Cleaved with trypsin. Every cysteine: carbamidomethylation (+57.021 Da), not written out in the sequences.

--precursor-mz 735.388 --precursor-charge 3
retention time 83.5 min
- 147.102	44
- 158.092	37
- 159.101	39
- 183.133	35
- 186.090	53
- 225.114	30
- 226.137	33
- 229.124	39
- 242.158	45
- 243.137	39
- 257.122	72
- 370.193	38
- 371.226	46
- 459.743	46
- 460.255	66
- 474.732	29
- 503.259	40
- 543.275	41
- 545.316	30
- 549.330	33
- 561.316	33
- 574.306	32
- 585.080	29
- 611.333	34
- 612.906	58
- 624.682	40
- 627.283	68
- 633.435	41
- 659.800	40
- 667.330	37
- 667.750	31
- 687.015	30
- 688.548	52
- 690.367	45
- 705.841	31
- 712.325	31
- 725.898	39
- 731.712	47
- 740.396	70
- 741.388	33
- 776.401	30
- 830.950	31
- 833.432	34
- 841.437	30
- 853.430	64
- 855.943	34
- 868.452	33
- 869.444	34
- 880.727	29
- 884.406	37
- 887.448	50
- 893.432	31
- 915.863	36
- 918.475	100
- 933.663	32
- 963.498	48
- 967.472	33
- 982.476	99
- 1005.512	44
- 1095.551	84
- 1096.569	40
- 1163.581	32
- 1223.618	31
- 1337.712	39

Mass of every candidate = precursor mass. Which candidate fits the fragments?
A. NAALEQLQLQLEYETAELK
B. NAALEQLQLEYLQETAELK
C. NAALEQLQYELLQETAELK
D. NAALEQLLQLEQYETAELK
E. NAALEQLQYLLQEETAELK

A: NAALEQLQLQLEYETAELK.

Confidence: 99%
Ions assigned: 982.476: y8, 1095.551: y9, 257.122: b3, 740.396: b7, 853.430: y7, 186.090: b2, 371.226: y3-H2O, 690.367: y6, 158.092: a2, 561.316: y5, 868.452: b8, 1223.618: y10